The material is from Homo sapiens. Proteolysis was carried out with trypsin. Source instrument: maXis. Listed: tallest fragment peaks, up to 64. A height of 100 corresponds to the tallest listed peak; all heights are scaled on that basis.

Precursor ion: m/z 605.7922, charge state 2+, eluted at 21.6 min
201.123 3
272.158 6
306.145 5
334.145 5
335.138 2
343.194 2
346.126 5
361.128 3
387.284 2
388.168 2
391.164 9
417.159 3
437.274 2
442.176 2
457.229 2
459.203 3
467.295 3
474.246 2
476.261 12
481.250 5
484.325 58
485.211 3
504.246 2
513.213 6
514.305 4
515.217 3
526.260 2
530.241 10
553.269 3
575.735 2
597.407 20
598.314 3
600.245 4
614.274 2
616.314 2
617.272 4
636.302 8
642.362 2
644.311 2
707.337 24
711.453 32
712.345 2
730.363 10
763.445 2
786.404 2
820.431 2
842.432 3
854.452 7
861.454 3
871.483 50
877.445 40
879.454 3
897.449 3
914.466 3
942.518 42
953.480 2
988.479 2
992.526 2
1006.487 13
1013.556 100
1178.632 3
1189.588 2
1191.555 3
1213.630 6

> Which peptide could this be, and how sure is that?
[Carbamidomethyl]-FEGIAC[Carbamidomethyl]EISK (very likely)

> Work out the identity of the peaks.
636.302 y5 | 707.337 y6 | 820.431 y7 | 877.445 y8 | 1006.487 y9 | 334.145 b2 | 391.164 b3 | 504.246 b4 | 988.479 y9-H2O | 306.145 a2

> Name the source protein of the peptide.
Complement component C9 (C9, P02748), residues 534 to 543.

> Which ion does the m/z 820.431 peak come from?
The peak at m/z 820.431 is the ion y7, which here means the last 7 residues (IACEISK), charge 1+.

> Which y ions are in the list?
y5, y6, y7, y8 and y9.

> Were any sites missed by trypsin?
None were missed.